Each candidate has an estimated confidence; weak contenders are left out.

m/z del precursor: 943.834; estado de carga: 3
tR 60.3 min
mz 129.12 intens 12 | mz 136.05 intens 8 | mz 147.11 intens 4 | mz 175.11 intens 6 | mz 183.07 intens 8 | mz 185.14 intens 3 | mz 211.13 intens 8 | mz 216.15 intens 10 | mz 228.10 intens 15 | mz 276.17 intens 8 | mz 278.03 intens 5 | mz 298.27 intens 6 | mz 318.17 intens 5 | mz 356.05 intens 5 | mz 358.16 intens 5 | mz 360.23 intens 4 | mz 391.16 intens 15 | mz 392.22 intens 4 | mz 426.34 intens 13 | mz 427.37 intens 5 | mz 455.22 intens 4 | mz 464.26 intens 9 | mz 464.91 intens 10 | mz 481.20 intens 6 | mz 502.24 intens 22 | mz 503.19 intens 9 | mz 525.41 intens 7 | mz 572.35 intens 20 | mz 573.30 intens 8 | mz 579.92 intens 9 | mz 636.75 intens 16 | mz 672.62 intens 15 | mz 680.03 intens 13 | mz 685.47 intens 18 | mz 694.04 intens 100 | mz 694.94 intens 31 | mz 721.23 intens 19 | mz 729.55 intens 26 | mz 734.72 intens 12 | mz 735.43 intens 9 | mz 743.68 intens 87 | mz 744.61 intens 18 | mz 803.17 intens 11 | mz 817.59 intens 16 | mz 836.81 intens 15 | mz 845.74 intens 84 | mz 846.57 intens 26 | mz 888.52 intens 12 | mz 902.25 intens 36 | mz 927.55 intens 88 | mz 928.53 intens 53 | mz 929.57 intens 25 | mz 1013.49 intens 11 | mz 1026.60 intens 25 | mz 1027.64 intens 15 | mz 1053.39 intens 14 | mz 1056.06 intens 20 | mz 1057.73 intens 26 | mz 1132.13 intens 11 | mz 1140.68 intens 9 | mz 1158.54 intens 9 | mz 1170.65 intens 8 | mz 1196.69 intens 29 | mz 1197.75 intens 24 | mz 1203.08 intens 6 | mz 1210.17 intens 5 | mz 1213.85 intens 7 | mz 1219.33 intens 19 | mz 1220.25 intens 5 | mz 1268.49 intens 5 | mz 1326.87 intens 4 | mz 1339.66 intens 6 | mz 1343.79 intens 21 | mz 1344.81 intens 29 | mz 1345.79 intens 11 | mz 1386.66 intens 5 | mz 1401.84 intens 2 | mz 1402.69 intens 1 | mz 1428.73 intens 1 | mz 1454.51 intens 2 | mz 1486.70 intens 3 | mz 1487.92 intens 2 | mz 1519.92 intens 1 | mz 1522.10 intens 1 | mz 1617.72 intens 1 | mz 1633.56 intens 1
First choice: TELHLNHLAENN(deam)VFGIVPLSKPEEK
Probability: 60%
Competing matches: TELHLNHLAENNVFGIVPLSKPEEK with an M+1 precursor 5%; TELHLNHLAEN(deam)NVFGIVPLSKPEEK 5%
Ions assigned for the first candidate:
mz,ion
694.04,b12²⁺
927.55,y8
743.68,b13²⁺
845.74,b15²⁺
928.53,y8 M+1
902.25,b16²⁺
1196.69,y11
1026.60,y9
1197.75,y11 M+1
502.24,y4
1343.79,y12
685.47,b12-H2O²⁺
636.75,b11²⁺
817.59,b14²⁺
836.81,y15²⁺ or b15-H2O²⁺
1027.64,y9 M+1
672.62,y12²⁺
129.12,y1-H2O
503.19,y4 M+1
1158.54,b10
579.92,b10²⁺
1140.68,b10-H2O
464.26,y8²⁺ or b4-NH3
276.17,y2
481.20,b4
147.11,y1
1486.70,b13

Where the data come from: The sample was prepared from Mus musculus. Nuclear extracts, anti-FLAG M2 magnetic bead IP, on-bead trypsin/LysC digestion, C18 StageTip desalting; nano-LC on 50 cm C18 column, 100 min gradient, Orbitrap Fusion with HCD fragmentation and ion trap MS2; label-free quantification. Experimental condition: strain: TX1072 female embryonic stem cell line or derived clone; material: embryonic stem cell nuclear extract; extract: anti-FLAG immunoprecipitation, on-bead digest. The proteins were cleaved with trypsin. Recorded with HCD fragmentation (instrument: Orbitrap Fusion). Low-resolution MS/MS; allow 0.5 m/z on fragment masses.